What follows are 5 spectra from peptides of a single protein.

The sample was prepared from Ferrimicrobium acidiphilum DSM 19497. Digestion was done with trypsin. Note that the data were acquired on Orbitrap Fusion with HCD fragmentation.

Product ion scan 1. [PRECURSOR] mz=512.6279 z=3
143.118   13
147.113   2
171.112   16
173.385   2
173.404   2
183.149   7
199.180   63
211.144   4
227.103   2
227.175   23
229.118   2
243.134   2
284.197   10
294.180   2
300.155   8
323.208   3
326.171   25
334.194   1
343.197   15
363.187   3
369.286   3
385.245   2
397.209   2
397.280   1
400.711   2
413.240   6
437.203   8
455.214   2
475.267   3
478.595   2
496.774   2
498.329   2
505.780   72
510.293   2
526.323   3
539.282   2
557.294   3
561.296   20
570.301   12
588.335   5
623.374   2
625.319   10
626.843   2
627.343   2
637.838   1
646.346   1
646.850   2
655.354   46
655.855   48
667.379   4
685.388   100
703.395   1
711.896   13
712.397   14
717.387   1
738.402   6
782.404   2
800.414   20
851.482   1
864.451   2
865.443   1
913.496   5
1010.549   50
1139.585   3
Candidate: LLGLEPIDPPKSEK (confidence 99%)
Peak identities:
ion	m/z
y1	147.11
y3	363.19
y5	588.34
y6	685.39
y6 2+	343.20
y7	800.41
y7 2+	400.71
y8	913.50
y9	1010.55
y9 2+	505.78
y10	1139.59
y10 2+	570.30
y11 2+	626.84
y12 2+	655.35
y13 2+	711.90
b2	227.18
b3	284.20
b4	397.28
b5	526.32
b6	623.37
b8	851.48
y6-H2O	667.38
y6-H2O 2+	334.19
y7-H2O	782.40
y9-H2O 2+	496.77
y10-H2O 2+	561.30
y12-H2O 2+	646.35
a2	199.18
a4	369.29
a5	498.33
internal LG-CO	143.12
internal LG	171.11
internal PI-CO	183.15
internal PI	211.14
internal EP	227.10
internal ID	229.12
internal LE	243.13
internal GLE	300.16
internal PPK	323.21
internal PID	326.17
internal GLEP	397.21
internal LGLE	413.24
internal EPID	455.21
internal PPKSE	539.28
y11 2+ isotope	627.34
y12 2+ isotope	655.86
y13 2+ isotope	712.40

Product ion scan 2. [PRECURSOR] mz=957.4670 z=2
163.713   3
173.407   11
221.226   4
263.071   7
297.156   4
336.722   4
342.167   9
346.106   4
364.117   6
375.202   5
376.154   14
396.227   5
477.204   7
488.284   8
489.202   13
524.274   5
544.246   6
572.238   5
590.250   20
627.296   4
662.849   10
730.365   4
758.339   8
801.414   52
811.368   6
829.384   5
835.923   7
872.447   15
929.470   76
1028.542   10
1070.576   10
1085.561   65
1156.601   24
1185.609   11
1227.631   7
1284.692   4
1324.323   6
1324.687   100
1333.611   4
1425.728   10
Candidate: [Acetyl]-AIDM[Oxidation]TPAAGVGAPTDLEAR (confidence 99%)
Peak identities:
ion	m/z
y3	375.20
y4	488.28
y7	801.41
y8	872.45
y9	929.47
y10	1028.54
y11	1085.56
y12	1156.60
y13	1227.63
y14	1324.69
y14 2+	662.85
y15	1425.73
b3	342.17
b4	489.20
b5	590.25
b7	758.34
b8	829.38
b5-H2O	572.24
b8-H2O	811.37
internal DM[Oxidation]	263.07
internal PAAG	297.16
internal DM[Oxidation]T-H2O	346.11
internal DM[Oxidation]T	364.12
internal IDM[Oxidation]	376.15
internal PAAGV	396.23
internal IDM[Oxidation]T	477.20
internal PTDLEA	627.30

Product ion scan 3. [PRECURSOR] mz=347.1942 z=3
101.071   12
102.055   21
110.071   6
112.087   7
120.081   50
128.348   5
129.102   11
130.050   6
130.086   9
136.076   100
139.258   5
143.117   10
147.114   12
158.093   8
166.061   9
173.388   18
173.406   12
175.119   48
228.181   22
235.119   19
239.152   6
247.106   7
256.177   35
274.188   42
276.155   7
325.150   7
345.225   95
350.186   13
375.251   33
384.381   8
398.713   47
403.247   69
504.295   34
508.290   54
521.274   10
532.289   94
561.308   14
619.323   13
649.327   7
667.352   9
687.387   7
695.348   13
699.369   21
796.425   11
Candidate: RVFEYAVR (confidence 99%)
Peak identities:
ion	m/z
y1	175.12
y2	274.19
y3	345.23
y4	508.29
b2	256.18
b3	403.25
b4	532.29
b5	695.35
y1-NH3	158.09
y5-H2O	619.32
b2-NH3	239.15
b2-NH3 2+	120.08
a2	228.18
a3	375.25
a4	504.30
Imm-E	102.06
Imm-R-NH3	112.09
Imm-Y	136.08

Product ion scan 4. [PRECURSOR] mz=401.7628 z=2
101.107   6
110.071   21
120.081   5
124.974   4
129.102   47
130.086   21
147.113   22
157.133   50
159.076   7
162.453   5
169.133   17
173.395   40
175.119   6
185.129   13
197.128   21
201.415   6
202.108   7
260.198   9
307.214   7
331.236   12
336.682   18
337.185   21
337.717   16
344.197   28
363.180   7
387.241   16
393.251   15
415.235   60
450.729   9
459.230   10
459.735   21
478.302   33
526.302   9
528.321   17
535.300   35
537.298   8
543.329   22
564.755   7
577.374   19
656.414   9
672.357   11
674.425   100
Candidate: KPVFALK (confidence 99%)
Peak identities:
ion	m/z
y1	147.11
y2	260.20
y3	331.24
y4	478.30
y5	577.37
y6	674.43
y6 2+	337.72
b5	543.33
b6	656.41
y1-H2O	129.10
y1-NH3	130.09
b3-H2O	307.21
b5-NH3	526.30
a1	101.11
prec-NH3 2+	393.25
internal PVF	344.20
internal PVFA	415.24
internal PVFAL	528.32
Imm-F	120.08

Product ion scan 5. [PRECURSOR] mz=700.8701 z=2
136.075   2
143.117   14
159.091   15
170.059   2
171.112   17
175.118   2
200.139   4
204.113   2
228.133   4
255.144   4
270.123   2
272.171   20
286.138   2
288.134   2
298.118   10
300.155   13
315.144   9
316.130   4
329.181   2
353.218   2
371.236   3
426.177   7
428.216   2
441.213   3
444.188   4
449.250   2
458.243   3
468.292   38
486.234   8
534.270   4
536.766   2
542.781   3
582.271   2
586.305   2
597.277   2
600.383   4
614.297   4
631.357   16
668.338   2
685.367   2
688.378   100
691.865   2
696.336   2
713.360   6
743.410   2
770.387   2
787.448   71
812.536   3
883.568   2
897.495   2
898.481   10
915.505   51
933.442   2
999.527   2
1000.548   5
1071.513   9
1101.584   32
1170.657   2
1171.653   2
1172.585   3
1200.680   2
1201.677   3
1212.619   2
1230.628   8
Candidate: GLEWQVGYPVPR (confidence 99%)
Peak identities:
ion	m/z
y1	175.12
y2	272.17
y3	371.24
y4	468.29
y5	631.36
y6	688.38
y7	787.45
y8	915.51
y9	1101.58
y10	1230.63
b2	171.11
b3	300.16
b4	486.23
b5	614.30
b6	713.36
b7	770.39
b8	933.44
y2-NH3	255.14
y8-NH3	898.48
y9-NH3 2+	542.78
y10-H2O	1212.62
b6-NH3	696.34
a2	143.12
a4	458.24
a6	685.37
prec-H2O 2+	691.87
internal QV-CO	200.14
internal QV	228.13
internal EW-CO	288.13
internal EW-H2O	298.12
internal WQ	315.14
internal EW	316.13
internal EWQ-H2O	426.18
internal EWQ	444.19
Imm-Y	136.08
Imm-W	159.09

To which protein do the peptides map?
Cytochrome c oxidase subunit 1 (ctaD2, A0A0D8FS82).

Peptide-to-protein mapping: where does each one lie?
AIDMTPAAGVGAPTDLEAR (2-20), LLGLEPIDPPKSEK (96-109), KPVFALK (369-375), RVFEYAVR (543-550), GLEWQVGYPVPR (596-607).

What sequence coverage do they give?
The sequence coverage is 60 of 649 residues, equal to 9%.